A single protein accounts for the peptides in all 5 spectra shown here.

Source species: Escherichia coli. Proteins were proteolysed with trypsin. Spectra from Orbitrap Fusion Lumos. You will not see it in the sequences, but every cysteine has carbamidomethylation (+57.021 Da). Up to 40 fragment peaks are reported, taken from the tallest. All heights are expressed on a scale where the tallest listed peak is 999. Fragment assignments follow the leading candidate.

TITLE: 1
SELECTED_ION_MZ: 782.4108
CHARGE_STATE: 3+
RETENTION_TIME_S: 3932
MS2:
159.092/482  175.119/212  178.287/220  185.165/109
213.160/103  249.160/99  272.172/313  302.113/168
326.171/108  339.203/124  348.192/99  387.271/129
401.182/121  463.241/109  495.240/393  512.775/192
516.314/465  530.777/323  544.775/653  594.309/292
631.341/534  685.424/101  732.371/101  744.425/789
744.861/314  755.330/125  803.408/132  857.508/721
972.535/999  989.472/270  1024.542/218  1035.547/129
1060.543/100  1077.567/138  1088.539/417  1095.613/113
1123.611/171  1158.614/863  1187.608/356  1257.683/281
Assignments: y1 175.119, y3 387.271, y4 516.314, y5 631.341, y6 744.425, y7 857.508, y8 972.535, y9 1158.614, y10 1257.683, y17(2+) 1035.547, b8 989.472, b8(2+) 495.240, b9 1088.539, b9(2+) 544.775, b10 1187.608, b10(2+) 594.309, b12(2+) 744.861, b9-CH4SO 1024.542, b10-CH4SO 1123.611, a9 1060.543, internal VI-CO 185.165, internal VI 213.160, internal WD 302.113, internal VWD 401.182, W immonium 159.092
Top hit: KM(+15.99)VEREEAVVWDILDEVIR (secure)

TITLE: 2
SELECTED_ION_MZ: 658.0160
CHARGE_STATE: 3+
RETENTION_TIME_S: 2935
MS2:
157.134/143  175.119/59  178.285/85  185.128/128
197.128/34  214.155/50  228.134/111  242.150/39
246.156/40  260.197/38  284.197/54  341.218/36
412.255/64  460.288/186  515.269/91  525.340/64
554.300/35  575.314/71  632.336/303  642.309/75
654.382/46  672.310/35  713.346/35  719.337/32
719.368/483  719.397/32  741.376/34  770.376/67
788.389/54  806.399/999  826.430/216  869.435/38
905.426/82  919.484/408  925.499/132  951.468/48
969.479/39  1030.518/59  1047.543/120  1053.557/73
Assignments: y1 175.119, y2 246.156, y4 460.288, y5 575.314, y6 632.336, y7 719.368, y8 806.399, y9 919.484, y10 1047.543, b2 185.128, b3 284.197, b4 412.255, b5 525.340, b6 654.382, b8 826.430, b9 925.499, b10 1053.557, y8-H2O 788.389, y10-NH3 1030.518, y10-H2O(2+) 515.269, a2 157.134, internal QL-CO 214.155, internal VQ 228.134, internal QL 242.150, internal IVQ 341.218
Top hit: AIVQLEDGVQISSGDTLAR (secure)

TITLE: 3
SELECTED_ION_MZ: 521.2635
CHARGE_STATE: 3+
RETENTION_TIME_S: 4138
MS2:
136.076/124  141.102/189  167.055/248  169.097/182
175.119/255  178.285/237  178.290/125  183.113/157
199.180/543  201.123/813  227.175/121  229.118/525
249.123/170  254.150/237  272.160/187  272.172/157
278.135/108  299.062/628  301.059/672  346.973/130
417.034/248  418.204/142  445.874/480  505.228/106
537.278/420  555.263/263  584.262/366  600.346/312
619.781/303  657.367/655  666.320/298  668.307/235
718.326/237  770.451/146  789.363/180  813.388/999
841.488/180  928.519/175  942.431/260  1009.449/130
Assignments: y1 175.119, y3 418.204, y4 555.263, y4(2+) 278.135, y5 718.326, y6 789.363, y8 1009.449, y8(2+) 505.228, y10(2+) 584.262, y11(2+) 619.781, y12(2+) 668.307, y12(3+) 445.874, b2 227.175, a2 199.180, Y immonium 136.076
Top hit: LIPAGTGYAYHQDR (secure)

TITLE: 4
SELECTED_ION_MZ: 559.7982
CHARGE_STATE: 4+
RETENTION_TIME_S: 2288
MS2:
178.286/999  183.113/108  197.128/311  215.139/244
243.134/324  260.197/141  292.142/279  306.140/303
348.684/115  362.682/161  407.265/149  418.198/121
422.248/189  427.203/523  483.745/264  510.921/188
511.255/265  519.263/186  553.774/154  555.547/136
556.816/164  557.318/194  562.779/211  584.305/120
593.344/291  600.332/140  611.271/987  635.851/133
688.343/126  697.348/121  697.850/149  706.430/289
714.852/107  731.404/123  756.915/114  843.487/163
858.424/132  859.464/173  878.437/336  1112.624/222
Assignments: y2 260.197, y3 407.265, y4 593.344, y5 706.430, y6 843.487, y6(2+) 422.248, y9 1112.624, y9(2+) 556.816, y10(2+) 600.332, y11(2+) 635.851, y13(2+) 756.915, b5 611.271, b5(2+) 306.140, b6(2+) 362.682, b7(2+) 427.203, b8(2+) 483.745, b9(2+) 519.263, b10(2+) 562.779, b13(2+) 697.348, b14(3+) 510.921, b7-H2O(2+) 418.198, b10-H2O(2+) 553.774, b13-H2O(2+) 688.343, parent-NH3(4+) 555.547, internal IE-CO 215.139, internal IE 243.134, b14(3+) 13C 511.255, y9(2+) 13C 557.318, b13(2+) 13C 697.850
Top hit: ERMGHIELASPTAHIWFLK (secure)

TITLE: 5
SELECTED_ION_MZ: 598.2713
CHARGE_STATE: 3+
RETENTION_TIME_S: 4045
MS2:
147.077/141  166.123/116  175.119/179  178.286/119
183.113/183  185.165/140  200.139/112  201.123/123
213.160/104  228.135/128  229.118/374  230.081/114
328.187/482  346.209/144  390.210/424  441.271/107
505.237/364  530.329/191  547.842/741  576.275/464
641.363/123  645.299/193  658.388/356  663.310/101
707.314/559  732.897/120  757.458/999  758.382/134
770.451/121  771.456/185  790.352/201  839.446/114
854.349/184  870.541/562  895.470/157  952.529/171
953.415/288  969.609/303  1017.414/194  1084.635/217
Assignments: y1 175.119, y4 390.210, y5 505.237, y7 707.314, y8 854.349, y9 1017.414, b2 228.135, b5 576.275, b6 663.310, y8-CH4SO 790.352, y9-CH4SO 953.415, b6-H2O 645.299, b7-H2O 758.382, a2 200.139
Top hit: QVSFNSIYM(+15.99)MADSGAR (secure)

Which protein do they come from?
DNA-directed RNA polymerase subunit beta' (rpoC, P0A8T8).

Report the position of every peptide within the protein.
ERMGHIELASPTAHIWFLK (100-118), KMVEREEAVVWDILDEVIR (399-417), QVSFNSIYMMADSGAR (716-731), AIVQLEDGVQISSGDTLAR (1105-1123), LIPAGTGYAYHQDR (1356-1369).

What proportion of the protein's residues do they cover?
The peptides include 87 of the 1407 residues of the protein (6%).